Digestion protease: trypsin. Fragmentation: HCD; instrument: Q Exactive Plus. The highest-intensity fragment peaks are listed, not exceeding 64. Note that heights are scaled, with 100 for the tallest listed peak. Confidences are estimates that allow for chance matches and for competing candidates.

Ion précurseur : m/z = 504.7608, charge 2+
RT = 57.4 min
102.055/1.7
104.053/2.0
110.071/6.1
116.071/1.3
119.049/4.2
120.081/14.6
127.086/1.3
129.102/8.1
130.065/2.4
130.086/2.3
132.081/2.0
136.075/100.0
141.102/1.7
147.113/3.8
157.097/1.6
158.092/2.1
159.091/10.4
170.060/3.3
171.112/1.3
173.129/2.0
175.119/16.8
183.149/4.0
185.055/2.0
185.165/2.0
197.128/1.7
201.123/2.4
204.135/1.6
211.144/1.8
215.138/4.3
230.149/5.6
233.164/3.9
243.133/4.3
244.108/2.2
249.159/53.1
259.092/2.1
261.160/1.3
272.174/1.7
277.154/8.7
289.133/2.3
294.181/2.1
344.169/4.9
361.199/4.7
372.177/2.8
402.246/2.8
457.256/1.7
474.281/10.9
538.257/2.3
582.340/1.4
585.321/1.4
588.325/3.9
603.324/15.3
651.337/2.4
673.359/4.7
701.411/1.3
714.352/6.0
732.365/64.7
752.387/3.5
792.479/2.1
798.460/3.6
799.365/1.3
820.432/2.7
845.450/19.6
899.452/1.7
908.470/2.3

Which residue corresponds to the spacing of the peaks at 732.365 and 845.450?
The gap amounts to 113.085; the matching residue is leucine or isoleucine (L/I) at residue mass 113.084.

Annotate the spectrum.
175.119 is y1, 361.199 is y2, 474.281 is y3, 603.324 is y4, 732.365 is y5, 845.450 is y6, 277.154 is b2, 158.092 is y1-NH3, 344.169 is y2-NH3, 457.256 is y3-NH3, 714.352 is y5-H2O, 249.159 is a2, 215.138 is IQ(deam)-CO internal, 243.133 is IQ(deam) internal, 259.092 is Q(deam)E internal, 372.177 is IQ(deam)E internal, 102.055 is Imm-E, 136.075 is Imm-Y, 159.091 is Imm-W

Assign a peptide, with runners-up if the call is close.
YIQ(deam)ELWR
Estimated probability: 0.99
Also possible: none